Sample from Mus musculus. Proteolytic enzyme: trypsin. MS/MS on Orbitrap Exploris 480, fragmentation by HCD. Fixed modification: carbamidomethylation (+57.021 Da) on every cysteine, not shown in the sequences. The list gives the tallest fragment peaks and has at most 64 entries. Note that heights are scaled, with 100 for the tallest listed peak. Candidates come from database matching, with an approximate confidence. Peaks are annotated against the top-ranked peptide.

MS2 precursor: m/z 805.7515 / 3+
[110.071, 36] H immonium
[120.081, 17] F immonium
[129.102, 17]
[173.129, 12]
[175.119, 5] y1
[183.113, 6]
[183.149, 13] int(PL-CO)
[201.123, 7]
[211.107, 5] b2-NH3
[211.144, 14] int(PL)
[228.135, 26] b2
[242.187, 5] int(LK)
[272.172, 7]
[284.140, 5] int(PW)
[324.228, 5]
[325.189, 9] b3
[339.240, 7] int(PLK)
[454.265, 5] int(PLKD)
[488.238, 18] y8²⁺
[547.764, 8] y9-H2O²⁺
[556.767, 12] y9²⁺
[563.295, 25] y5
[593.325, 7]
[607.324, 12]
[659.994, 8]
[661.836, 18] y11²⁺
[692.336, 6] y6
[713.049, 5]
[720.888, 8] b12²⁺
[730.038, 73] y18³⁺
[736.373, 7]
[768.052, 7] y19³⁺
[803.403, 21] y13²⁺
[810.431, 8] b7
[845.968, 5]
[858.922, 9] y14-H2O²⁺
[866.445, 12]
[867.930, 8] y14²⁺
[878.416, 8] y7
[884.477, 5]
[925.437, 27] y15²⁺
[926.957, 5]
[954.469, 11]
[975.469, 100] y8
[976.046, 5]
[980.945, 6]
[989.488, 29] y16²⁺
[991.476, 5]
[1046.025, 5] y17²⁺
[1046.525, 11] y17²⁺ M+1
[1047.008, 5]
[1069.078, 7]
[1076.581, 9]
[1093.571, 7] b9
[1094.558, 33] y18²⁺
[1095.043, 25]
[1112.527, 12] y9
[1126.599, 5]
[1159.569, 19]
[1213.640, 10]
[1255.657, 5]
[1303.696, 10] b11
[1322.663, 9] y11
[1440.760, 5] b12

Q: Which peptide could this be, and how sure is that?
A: LNPLKDEPWPLHPWEPGSFR (confident, 99%)